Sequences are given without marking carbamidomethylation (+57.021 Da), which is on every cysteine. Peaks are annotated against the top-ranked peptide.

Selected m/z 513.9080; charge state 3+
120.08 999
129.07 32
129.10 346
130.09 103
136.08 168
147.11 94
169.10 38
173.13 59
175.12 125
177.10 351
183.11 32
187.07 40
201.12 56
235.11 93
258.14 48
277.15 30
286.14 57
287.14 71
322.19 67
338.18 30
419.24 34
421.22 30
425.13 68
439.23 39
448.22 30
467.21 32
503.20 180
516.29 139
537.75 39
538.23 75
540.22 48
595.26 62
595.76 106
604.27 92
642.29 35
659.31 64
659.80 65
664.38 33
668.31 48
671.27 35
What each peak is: [(120.08, "F immonium"), (177.10, "a2+"), (129.10, "y1-H2O+"), (503.20, "b8++"), (136.08, "Y immonium"), (595.76, "y9-NH3++"), (130.09, "y1-NH3+"), (147.11, "y1+"), (604.27, "y9++"), (659.80, "y10-NH3++"), (659.31, "y10-H2O++"), (595.26, "y9-H2O++"), (258.14, "y2-NH3+"), (668.31, "y10++"), (537.75, "y8-H2O++"), (671.27, "y5-NH3+"), (277.15, "internal IY"), (448.22, "b4+")]
Matches:
1. GFKDQIYDIFQK plus a calcium ion in place of two protons (+37.947 Da), site not determined | 0.40
Observed mass: 1538.702 Da

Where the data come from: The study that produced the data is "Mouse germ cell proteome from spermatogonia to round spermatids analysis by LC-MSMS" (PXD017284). The sample comes from Mus musculus. The sample: material: male germ cells; fraction: fraction 4. Digestion enzyme: trypsin. The measurements used Q Exactive HF as the mass spectrometer and HCD for fragmentation.